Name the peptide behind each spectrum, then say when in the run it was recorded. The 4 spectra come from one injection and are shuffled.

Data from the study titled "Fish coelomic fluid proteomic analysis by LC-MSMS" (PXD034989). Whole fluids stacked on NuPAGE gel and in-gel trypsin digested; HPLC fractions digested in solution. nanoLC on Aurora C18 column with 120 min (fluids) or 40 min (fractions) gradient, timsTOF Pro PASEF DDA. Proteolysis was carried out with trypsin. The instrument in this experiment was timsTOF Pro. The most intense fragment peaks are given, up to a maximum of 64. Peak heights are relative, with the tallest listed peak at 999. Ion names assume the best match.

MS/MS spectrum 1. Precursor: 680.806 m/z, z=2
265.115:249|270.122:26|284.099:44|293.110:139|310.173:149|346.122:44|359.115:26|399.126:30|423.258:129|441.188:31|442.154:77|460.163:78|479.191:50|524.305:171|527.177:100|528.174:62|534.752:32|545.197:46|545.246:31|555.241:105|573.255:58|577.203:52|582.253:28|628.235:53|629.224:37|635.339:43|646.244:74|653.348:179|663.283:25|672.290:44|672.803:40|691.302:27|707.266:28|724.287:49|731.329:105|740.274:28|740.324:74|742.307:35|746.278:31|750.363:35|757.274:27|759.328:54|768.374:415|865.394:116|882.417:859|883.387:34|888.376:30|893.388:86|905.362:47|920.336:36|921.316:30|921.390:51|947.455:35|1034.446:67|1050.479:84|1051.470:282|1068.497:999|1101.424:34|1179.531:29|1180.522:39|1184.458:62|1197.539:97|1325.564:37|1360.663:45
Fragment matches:
mz,ion
310.173,y2+
423.258,y3+
524.305,y4+
653.348,y5+
768.374,y6+
882.417,y7+
1068.497,y8+
534.752,y8++
1197.539,y9+
293.110,b2+
479.191,b3+
635.339,y5-H2O+
750.363,y6-H2O+
865.394,y7-NH3+
1050.479,y8-H2O+
1051.470,y8-NH3+
1179.531,y9-H2O+
1180.522,y9-NH3+
920.336,b7-H2O+
921.316,b7-NH3+
265.115,a2+
672.290,parent-NH3++
346.122,internal-DET
460.163,internal-NDET
545.197,internal-EWND
Ranking: {"YEWNDETLYK": "confident, 99%"}
Recorded at 51.5 min

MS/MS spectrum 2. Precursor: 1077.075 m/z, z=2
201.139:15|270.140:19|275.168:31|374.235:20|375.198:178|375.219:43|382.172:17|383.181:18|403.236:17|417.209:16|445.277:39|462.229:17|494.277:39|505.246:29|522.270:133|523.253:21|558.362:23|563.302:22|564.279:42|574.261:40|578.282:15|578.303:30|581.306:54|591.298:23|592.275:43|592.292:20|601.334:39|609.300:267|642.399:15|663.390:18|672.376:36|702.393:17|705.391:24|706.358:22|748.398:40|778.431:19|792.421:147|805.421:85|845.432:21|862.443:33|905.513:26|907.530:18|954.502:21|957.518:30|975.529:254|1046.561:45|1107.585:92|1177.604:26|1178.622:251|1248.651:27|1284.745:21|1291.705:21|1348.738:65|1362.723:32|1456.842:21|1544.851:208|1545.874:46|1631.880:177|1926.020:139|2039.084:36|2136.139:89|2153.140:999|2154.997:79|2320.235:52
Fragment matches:
mz,ion
275.168,y3+
374.235,y4+
445.277,y5+
558.362,y6+
705.391,y7+
792.421,y8+
905.513,y9+
1107.585,y11+
1178.622,y12+
1291.705,y13+
1348.738,y14+
1544.851,y16+
1631.880,y17+
1926.020,y19+
2039.084,y20+
375.198,b3+
522.270,b4+
609.300,b5+
706.358,b6+
805.421,b7+
862.443,b8+
975.529,b9+
1046.561,b10+
1177.604,b11+
1248.651,b12+
581.306,y12-NH3++
954.502,y19-H2O++
505.246,b4-NH3+
591.298,b5-H2O+
592.275,b5-NH3+
957.518,b9-H2O+
494.277,a4+
2153.140,parent+
382.172,internal-FFS
Ranking: {"NIFFSPVGIAMALSM(ox)LAVGAK": "confident, 99%"}
Recorded at 103.5 min

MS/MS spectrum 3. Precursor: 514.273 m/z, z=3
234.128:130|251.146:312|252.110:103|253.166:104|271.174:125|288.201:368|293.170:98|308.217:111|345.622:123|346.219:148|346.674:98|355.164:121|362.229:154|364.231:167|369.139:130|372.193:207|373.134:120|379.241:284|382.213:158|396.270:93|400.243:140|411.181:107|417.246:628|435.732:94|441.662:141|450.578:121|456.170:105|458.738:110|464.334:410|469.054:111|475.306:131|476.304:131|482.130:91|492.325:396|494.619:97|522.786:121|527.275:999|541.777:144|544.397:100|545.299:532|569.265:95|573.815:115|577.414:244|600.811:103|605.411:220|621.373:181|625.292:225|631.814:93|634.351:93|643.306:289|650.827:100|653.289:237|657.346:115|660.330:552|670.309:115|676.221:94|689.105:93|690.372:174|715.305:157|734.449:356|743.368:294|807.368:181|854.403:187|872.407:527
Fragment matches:
mz,ion
288.201,y2+
417.246,y3+
545.299,y4+
660.330,y5+
807.368,y6+
379.241,b3+
492.325,b4+
605.411,b5+
734.449,b6+
271.174,y2-NH3+
643.306,y5-NH3+
872.407,y7-CH4SO+
475.306,b4-NH3+
464.334,a4+
577.414,a5+
364.231,internal-LHI
373.134,internal-DQE
Ranking: {"KLHILEM(ox)DQEIR": "confident, 99%"}
Recorded at 30.6 min

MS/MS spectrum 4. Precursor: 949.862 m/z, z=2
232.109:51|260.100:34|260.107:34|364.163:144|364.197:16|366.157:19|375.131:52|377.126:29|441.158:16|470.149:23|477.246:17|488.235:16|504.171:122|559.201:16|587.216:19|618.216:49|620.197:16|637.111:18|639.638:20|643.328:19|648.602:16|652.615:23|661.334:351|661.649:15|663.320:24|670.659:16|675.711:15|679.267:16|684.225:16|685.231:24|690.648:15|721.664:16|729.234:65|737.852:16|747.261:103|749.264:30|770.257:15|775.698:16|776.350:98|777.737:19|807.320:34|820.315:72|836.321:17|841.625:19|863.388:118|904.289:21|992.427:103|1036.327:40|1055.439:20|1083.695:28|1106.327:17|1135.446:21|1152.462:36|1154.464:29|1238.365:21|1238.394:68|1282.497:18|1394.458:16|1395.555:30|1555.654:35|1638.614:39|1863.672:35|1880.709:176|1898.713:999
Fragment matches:
mz,ion
364.163,y3+
477.246,y4+
661.334,y6+
776.350,y7+
863.388,y8+
992.427,y9+
1152.462,y10+
1395.555,y12+
820.315,y14++
260.107,b2+
375.131,b3+
504.171,b4+
618.216,b5+
747.261,b6+
1036.327,b8+
1238.394,b10+
643.328,y6-H2O+
1135.446,y10-NH3+
1106.327,b9-NH3+
232.109,a2+
1898.713,parent+
Ranking: {"C(cam)VDENEC(cam)ESDPSIC(cam)GK": "confident, 99%"}
Recorded at 25.9 min